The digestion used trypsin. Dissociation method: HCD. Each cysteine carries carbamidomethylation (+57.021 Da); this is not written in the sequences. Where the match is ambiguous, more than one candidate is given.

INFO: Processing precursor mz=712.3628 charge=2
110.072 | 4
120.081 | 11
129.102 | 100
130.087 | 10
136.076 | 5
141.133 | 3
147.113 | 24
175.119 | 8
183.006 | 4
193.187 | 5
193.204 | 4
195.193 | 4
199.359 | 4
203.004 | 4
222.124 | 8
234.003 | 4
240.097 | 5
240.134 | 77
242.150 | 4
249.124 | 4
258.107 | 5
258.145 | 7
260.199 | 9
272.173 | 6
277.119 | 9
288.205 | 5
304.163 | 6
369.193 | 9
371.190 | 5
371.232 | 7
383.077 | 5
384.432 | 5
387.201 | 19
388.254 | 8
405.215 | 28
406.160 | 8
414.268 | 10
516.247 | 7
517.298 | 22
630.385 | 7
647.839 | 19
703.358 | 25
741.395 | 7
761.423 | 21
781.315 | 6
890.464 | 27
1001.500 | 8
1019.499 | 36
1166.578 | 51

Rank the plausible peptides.
EKFEEMIQ[+0.9840]QIK
Confidence in the match: 0.95

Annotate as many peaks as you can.
* 147.113 = y1+
* 260.199 = y2+
* 388.254 = y3+
* 517.298 = y4+
* 630.385 = y5+
* 761.423 = y6+
* 890.464 = y7+
* 1019.499 = y8+
* 1166.578 = y9+
* 647.839 = y10++
* 258.145 = b2+
* 405.215 = b3+
* 129.102 = y1-H2O+
* 130.087 = y1-NH3+
* 371.232 = y3-NH3+
* 1001.500 = y8-H2O+
* 240.134 = b2-H2O+
* 387.201 = b3-H2O+
* 516.247 = b4-H2O+
* 703.358 = precursor-H2O++
* 242.150 = int(QI)
* 249.124 = int(FE-CO)
* 258.107 = int(Q[+0.9840]Q)
* 277.119 = int(FE)
* 371.190 = int(IQ[+0.9840]Q)
* 406.160 = int(FEE)
* 120.081 = immonium F

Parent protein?
T-complex protein 1 subunit epsilon (CCT5, P48643), residues 283 to 293.

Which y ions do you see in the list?
y1, y2, y3, y4, y5, y6, y7, y8, y9 and y10.

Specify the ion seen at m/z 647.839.
The identity of the m/z 647.839 peak is y10++: the last 10 residues (KFEEMIQQIK), charge 2+.